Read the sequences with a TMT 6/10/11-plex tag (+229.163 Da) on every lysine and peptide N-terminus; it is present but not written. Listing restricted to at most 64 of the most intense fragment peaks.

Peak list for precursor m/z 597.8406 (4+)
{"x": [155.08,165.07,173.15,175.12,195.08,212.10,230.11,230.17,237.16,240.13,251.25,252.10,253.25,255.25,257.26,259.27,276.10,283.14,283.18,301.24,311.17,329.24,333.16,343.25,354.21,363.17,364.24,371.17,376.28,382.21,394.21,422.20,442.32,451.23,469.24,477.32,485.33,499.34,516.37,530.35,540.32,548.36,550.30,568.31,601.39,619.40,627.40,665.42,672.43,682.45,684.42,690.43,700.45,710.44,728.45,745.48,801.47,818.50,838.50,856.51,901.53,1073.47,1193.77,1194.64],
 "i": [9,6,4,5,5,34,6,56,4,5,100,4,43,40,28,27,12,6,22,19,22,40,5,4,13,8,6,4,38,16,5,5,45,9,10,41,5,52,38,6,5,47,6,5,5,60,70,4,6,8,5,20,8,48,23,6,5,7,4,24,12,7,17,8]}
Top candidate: VLGQTQPGGVASVM(ox)QAAATK (prob. 0.98)
Calculated monoisotopic mass: 2387.3248 Da; Mass error: +3.5 ppm; Matched intensity: 62%; Bond coverage: 12 of 19; Protein: SMP domain-containing protein (KIW84_065611, A0A9D4WDI4); Species: Pisum sativum; Order not shown by the fragments: P7-M14
Annotation: int. PG = 155.08; int. PGG = 212.10; int. QT = 230.11; tag ion = 230.17; int. M(ox)Q = 276.10; int. QPG = 283.14; a(1) = 301.24; int. PGGV = 311.17; b(1) = 329.24; y(1) = 376.28; int. PGGVA = 382.21; b(2) = 442.32; int. PGGVAS = 469.24; y(2) = 477.32; b(3) = 499.34; y(3)-H2O = 530.35; y(3) = 548.36; y(4)-H2O = 601.39; y(4) = 619.40; b(4) = 627.40; y(5)-H2O = 672.43; y(5) = 690.43; a(5) = 700.45; b(5)-H2O = 710.44; b(5) = 728.45; y(6)-NH3 = 801.47; y(6) = 818.50; b(6)-H2O = 838.50; b(6) = 856.51; y(7)-CH4SO = 901.53

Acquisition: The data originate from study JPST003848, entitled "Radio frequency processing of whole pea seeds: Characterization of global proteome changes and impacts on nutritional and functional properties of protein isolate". Sample from Lathyrus oleraceus subsp. oleraceus. Sample conditions: material: seed protein isolate. Peptides were produced with trypsin as the protease. The measurements were made on Q Exactive.